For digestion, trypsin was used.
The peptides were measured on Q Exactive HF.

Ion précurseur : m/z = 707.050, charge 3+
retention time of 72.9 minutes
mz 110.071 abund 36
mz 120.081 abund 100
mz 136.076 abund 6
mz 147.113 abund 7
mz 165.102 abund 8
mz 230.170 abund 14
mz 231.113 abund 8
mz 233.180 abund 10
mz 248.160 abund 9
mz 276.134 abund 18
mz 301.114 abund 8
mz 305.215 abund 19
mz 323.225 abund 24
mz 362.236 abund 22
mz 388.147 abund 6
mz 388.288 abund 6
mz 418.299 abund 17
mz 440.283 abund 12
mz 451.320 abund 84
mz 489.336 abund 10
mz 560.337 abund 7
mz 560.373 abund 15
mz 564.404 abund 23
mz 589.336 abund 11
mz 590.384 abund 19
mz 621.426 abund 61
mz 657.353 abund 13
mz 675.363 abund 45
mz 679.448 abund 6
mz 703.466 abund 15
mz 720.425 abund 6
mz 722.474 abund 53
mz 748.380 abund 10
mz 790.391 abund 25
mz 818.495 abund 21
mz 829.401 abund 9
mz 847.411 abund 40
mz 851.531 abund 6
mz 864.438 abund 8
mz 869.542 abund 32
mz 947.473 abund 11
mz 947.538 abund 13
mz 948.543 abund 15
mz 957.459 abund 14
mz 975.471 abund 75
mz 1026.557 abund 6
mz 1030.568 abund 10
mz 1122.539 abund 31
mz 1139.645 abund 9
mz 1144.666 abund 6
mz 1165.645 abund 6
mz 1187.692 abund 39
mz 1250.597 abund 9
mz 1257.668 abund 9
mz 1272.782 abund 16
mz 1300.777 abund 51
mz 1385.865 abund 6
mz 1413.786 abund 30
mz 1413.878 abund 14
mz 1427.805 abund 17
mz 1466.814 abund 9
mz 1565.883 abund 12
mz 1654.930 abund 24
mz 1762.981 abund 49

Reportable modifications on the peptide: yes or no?
Yes: a TMTpro tag on the N-terminus and a TMTpro tag on K14.

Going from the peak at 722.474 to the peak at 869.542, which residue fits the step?
The interval measures 147.068 and matches phenylalanine (F), residue mass 147.068.

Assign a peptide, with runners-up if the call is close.
(+304.21)-GPESDGQFQFTGIK(+304.21) (0.99)

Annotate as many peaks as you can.
120.081 → imm. F
276.134 → QF internal
301.114 → DGQ internal
305.215 → intact tag
362.236 → b1
388.147 → SDGQ internal
451.320 → y1
560.337 → a3
564.404 → y2
621.426 → y3
657.353 → b4-H2O
675.363 → b4
722.474 → y4
790.391 → b5
829.401 → b6-H2O
847.411 → b6
851.531 → y5-H2O
869.542 → y5
947.473 → a7
957.459 → b7-H2O
975.471 → b7
1122.539 → b8
1144.666 → y7
1250.597 → b9

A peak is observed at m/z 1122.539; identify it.
The m/z 1122.539 peak is b8, meaning the first 8 residues (GPESDGQF), charge 1+.

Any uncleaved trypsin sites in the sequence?
No missed cleavages.